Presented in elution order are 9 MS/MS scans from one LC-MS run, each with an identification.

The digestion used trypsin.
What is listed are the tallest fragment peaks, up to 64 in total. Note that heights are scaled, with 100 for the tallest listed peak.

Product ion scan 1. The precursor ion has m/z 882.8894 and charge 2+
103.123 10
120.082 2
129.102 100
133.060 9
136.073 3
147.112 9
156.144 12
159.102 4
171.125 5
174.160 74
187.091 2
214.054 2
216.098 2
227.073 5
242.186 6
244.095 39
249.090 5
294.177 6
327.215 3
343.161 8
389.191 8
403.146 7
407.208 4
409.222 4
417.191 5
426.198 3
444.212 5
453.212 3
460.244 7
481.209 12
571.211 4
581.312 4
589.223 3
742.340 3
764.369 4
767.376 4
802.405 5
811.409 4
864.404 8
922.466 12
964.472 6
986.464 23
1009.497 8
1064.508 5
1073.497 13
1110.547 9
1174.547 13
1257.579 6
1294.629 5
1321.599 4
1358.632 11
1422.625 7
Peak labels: [(147.112, "y1 +K"), (742.340, "y6"), (986.464, "y8 +PF"), (1073.497, "y9 +S"), (1174.547, "y10 +T"), (1422.625, "y12 +TM(ox)"), (244.095, "b2 +DQ"), (343.161, "b3 +V"), (444.212, "b4 +T"), (129.102, "y1-H2O"), (922.466, "y8-CH4SO"), (1009.497, "y9-CH4SO"), (1110.547, "y10-CH4SO"), (1257.579, "y11-CH4SO"), (1358.632, "y12-CH4SO"), (426.198, "b4-H2O"), (216.098, "a2"), (120.082, "imm(F)"), (136.073, "imm(Y)")]
Sequence: DQVTM(ox)TSPFM(ox)DAYVK
Match confidence: highly likely

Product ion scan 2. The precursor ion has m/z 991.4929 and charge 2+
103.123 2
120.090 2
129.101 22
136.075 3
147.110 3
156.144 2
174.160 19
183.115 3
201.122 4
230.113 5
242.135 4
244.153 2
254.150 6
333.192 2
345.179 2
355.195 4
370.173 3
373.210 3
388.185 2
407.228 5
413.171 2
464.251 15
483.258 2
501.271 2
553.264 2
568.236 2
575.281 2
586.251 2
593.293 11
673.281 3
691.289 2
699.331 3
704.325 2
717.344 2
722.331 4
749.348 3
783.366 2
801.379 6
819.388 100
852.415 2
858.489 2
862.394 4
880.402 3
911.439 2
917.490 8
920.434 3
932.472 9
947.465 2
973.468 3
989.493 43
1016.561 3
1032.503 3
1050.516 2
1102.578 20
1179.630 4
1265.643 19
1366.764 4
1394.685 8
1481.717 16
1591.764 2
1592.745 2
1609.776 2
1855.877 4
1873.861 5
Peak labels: [(147.110, "y1 +K"), (407.228, "y3 +PY"), (464.251, "y4 +G"), (593.293, "y5 +E"), (722.331, "y6 +E"), (819.388, "y7 +P"), (932.472, "y8 +I"), (989.493, "y9 +G"), (1102.578, "y10 +L"), (1265.643, "y11 +Y"), (1394.685, "y12 +E"), (1481.717, "y13 +S"), (1609.776, "y14 +Q"), (201.122, "b2 +LS"), (373.210, "b4 +AT"), (501.271, "b5 +Q"), (717.344, "b7 +SE"), (880.402, "b8 +Y"), (1050.516, "b10 +LG"), (129.101, "y1-H2O"), (575.281, "y5-H2O"), (704.325, "y6-H2O"), (801.379, "y7-H2O"), (1591.764, "y14-H2O"), (1592.745, "y14-NH3"), (183.115, "b2-H2O"), (254.150, "b3-H2O"), (355.195, "b4-H2O"), (483.258, "b5-H2O"), (699.331, "b7-H2O"), (862.394, "b8-H2O"), (1032.503, "b10-H2O"), (852.415, "a8"), (230.113, "TQ internal"), (388.185, "SATQ internal"), (673.281, "PEEGPY internal"), (136.075, "imm(Y)")]
Sequence: LSATQSEYLGIPEEGPYK
Match confidence: almost certain

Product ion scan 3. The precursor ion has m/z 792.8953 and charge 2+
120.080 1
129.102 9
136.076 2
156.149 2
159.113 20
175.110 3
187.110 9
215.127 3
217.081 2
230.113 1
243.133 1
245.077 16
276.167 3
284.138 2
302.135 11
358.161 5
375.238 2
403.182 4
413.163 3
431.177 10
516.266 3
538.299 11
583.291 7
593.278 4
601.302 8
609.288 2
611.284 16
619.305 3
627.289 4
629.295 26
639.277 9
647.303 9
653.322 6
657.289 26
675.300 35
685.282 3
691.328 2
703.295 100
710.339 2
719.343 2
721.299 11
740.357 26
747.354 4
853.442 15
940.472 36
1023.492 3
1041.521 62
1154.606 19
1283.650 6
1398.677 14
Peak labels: [(276.167, "y2 +TR"), (375.238, "y3 +V"), (538.299, "y4 +Y"), (653.322, "y5 +D"), (740.357, "y6 +S"), (853.442, "y7 +L"), (940.472, "y8 +S"), (1041.521, "y9 +T"), (1154.606, "y10 +L"), (1283.650, "y11 +E"), (1398.677, "y12 +D"), (187.110, "b2 +SV"), (302.135, "b3 +D"), (431.177, "b4 +E"), (691.328, "y12-NH3^2"), (413.163, "b4-H2O"), (159.113, "a2"), (403.182, "a4"), (217.081, "DE-CO internal"), (243.133, "EL internal"), (245.077, "DE internal"), (358.161, "DEL internal"), (136.076, "imm(Y)")]
Sequence: SVDELTSLSDYVTR
Match confidence: highly likely

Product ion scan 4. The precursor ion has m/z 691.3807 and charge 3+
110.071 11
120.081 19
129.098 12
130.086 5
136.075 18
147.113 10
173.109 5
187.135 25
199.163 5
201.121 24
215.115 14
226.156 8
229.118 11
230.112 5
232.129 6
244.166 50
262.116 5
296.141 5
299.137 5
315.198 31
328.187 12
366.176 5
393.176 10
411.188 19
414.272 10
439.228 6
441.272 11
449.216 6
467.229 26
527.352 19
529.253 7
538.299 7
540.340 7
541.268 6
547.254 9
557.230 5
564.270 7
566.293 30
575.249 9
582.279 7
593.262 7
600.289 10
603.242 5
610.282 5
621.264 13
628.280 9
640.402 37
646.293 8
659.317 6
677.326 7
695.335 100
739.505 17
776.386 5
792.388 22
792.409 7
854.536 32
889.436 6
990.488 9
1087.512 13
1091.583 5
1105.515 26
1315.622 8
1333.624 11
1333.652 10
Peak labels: [(147.113, "y1 +K"), (244.166, "y2 +P"), (315.198, "y3 +A"), (414.272, "y4 +V"), (527.352, "y5 +L"), (739.505, "y7 +VI"), (854.536, "y8 +D"), (229.118, "b2 +DL"), (467.229, "b4 +TH"), (566.293, "b5 +V"), (695.335, "b6 +E"), (792.388, "b7 +P"), (889.436, "b8 +P"), (990.488, "b9 +T"), (1105.515, "b10 +D"), (1333.624, "b12 +ID"), (130.086, "y1-NH3"), (226.156, "y2-H2O"), (449.216, "b4-H2O"), (677.326, "b6-H2O"), (1087.512, "b10-H2O"), (1315.622, "b12-H2O"), (201.121, "a2"), (439.228, "a4"), (538.299, "a5"), (328.187, "IDV internal"), (366.176, "HVE internal"), (411.188, "PPTD internal"), (441.272, "IDVI internal"), (110.071, "imm(H)")]
Sequence: DLTHVEPPTDIDVILVAPK
Match confidence: almost certain

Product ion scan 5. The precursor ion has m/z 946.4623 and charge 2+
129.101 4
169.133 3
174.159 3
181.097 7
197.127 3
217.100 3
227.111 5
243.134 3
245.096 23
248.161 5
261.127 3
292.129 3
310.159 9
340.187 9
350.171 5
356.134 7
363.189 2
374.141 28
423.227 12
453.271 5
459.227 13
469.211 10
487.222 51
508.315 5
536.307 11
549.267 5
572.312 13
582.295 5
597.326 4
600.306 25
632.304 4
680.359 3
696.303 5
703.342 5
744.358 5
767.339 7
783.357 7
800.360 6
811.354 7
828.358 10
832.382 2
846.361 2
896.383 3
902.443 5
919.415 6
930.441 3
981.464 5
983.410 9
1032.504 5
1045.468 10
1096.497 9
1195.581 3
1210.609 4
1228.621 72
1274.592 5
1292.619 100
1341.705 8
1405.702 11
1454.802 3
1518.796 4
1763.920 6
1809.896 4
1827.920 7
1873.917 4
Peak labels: [(248.161, "y2 +TK"), (363.189, "y3 +D"), (549.267, "y4 +W"), (696.303, "y5 +M(ox)"), (767.339, "y6 +A"), (896.383, "y7 +E"), (983.410, "y8 +S"), (1096.497, "y9 +L"), (1292.619, "y11 +PV"), (1405.702, "y12 +I"), (1518.796, "y13 +L"), (245.096, "b2 +M(ox)P"), (374.141, "b3 +E"), (487.222, "b4 +L"), (600.306, "b5 +I"), (129.101, "y1-H2O"), (632.304, "y5-CH4SO"), (703.342, "y6-CH4SO"), (832.382, "y7-CH4SO"), (919.415, "y8-CH4SO"), (1032.504, "y9-CH4SO"), (1228.621, "y11-CH4SO"), (1341.705, "y12-CH4SO"), (181.097, "b2-CH4SO"), (423.227, "b4-CH4SO"), (469.211, "b4-H2O"), (536.307, "b5-CH4SO"), (582.295, "b5-H2O"), (217.100, "a2"), (459.227, "a4"), (572.312, "a5"), (169.133, "PV-CO internal"), (197.127, "PV internal"), (243.134, "EL internal"), (340.187, "PEL internal"), (453.271, "PELI internal"), (597.326, "PVLSEA internal")]
Sequence: M(ox)PELIPVLSEAM(ox)WDTK
Match confidence: almost certain

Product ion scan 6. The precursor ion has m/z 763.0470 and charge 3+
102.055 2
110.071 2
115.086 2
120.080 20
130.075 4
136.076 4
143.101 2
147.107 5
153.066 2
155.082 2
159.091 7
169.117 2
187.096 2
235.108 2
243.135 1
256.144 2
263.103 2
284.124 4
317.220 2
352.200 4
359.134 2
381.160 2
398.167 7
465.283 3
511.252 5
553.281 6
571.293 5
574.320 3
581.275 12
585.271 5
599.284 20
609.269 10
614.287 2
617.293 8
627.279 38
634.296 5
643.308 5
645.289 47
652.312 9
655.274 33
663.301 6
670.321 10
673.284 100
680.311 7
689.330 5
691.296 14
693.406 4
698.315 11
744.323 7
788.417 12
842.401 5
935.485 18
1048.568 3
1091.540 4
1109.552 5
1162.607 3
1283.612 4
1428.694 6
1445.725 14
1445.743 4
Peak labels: [(317.220, "y3 +AVK"), (574.320, "y5 +QE"), (788.417, "y7 +DV"), (935.485, "y8 +F"), (1048.568, "y9 +L"), (1162.607, "y10 +N"), (1445.725, "y13 +PGE"), (842.401, "b8"), (1428.694, "y13-NH3"), (115.086, "a2"), (102.055, "imm(E)"), (120.080, "imm(F)"), (159.091, "imm(W)")]
Sequence: AAIEDGWVPGENLFDVQEAVK
Match confidence: highly likely

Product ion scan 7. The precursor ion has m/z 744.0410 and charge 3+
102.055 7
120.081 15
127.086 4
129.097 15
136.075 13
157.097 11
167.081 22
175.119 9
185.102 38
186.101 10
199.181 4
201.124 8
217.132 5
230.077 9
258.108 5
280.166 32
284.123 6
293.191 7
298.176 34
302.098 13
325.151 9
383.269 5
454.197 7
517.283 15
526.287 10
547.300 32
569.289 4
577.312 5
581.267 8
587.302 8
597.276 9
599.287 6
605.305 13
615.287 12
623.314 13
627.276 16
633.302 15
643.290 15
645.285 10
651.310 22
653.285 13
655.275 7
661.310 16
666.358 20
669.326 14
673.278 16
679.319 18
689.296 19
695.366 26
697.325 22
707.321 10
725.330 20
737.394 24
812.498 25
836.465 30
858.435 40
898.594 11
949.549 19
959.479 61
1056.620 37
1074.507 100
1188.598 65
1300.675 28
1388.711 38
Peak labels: [(175.119, "y1 +R"), (666.358, "y6"), (737.394, "y7 +A"), (836.465, "y8 +V"), (949.549, "y9 +I"), (325.151, "b3 +(pyro)-QNV"), (454.197, "b4 +E"), (653.285, "b6 +QA"), (102.055, "imm(E)"), (120.081, "imm(F)")]
Sequence: (pyro)-QNVEQASEAGANVIVAGTSVFR
Match confidence: highly likely

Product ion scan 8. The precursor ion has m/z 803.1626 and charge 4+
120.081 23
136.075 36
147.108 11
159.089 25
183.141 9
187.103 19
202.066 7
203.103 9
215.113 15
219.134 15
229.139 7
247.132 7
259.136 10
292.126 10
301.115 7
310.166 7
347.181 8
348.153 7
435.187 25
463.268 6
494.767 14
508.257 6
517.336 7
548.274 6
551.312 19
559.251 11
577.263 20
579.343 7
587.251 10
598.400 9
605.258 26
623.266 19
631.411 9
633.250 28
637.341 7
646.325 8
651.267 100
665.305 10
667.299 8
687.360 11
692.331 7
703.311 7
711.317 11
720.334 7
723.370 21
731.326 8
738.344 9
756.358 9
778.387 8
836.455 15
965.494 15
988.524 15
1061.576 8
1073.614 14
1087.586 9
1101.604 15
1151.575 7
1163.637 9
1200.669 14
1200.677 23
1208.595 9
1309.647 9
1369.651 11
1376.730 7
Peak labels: [(723.370, "y7"), (836.455, "y8 +I"), (965.494, "y9 +E"), (1151.575, "y10 +W"), (1208.595, "y11 +G"), (1309.647, "y12 +T"), (988.524, "b11"), (494.767, "b11^2"), (1101.604, "b12 +I"), (1200.677, "b13 +V"), (646.325, "y12-H2O^2"), (1073.614, "a12"), (301.115, "GEN internal"), (136.075, "imm(Y)")]
Sequence: LPLVGGHEGAGIVVAMGENVTGWEIGDYAGIK
Match confidence: highly likely

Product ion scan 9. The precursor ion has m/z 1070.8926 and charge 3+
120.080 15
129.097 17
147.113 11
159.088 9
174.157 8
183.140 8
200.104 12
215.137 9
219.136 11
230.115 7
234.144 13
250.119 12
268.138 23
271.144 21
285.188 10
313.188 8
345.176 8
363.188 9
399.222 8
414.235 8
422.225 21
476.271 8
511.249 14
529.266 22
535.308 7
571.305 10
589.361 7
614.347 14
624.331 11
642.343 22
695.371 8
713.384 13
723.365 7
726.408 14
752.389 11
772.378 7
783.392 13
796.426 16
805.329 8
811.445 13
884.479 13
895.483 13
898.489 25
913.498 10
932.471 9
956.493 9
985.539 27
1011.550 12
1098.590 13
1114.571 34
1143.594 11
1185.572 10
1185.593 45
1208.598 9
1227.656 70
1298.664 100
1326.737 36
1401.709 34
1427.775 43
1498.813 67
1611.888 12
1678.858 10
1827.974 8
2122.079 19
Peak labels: [(147.113, "y1 +K"), (234.144, "y2 +S"), (422.225, "y4 +ST"), (535.308, "y5 +I"), (811.445, "y7 +YL"), (898.489, "y8 +S"), (1098.590, "y10 +SI"), (1401.709, "y13 +TDS"), (215.137, "b2 +LT"), (1185.572, "b10"), (1298.664, "b11 +I"), (783.392, "b14-H2O^2"), (1678.858, "b15-H2O"), (399.222, "IPST internal")]
Sequence: LTAYELLHDEIPSTLITDSSISYLISTSK
Match confidence: highly likely